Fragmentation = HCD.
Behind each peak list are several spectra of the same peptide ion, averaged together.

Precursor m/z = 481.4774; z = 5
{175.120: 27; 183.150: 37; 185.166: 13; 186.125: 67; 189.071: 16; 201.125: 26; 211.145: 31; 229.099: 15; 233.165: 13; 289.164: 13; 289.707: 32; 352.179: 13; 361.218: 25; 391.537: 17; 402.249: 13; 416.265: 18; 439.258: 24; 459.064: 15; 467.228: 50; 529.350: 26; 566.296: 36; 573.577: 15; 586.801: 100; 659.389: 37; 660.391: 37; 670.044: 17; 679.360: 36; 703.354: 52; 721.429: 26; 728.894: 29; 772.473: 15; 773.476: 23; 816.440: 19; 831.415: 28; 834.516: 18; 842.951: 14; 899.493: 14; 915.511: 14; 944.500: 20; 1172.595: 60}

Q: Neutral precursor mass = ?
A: M = (m/z − 1.00728) × 5 = 2402.351 Da.

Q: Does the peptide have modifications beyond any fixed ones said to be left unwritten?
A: No reportable modification.

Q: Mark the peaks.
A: 175.120 -> y_1 +R | 467.228 -> y_3 +YE | 566.296 -> y_4 +V | 703.354 -> y_5 +H | 352.179 -> y_5^2 | 831.415 -> y_6 +Q | 944.500 -> y_7 +I | 1172.595 -> y_9 +PM | 586.801 -> y_9^2 | 391.537 -> y_9^3 | 679.360 -> y_11^2 +GK | 728.894 -> y_12^2 +V | 842.951 -> y_14^2 +DI | 899.493 -> y_15^2 +L | 670.044 -> y_17^3 +PL | 211.145 -> b_2 +LP | 834.516 -> b_8 | 183.150 -> a_2 | 186.125 -> int GK | 229.099 -> int PM | 439.258 -> int PLLD

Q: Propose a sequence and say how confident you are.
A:
1) LPGKPLLDIVGKPMIQHVYER [99%]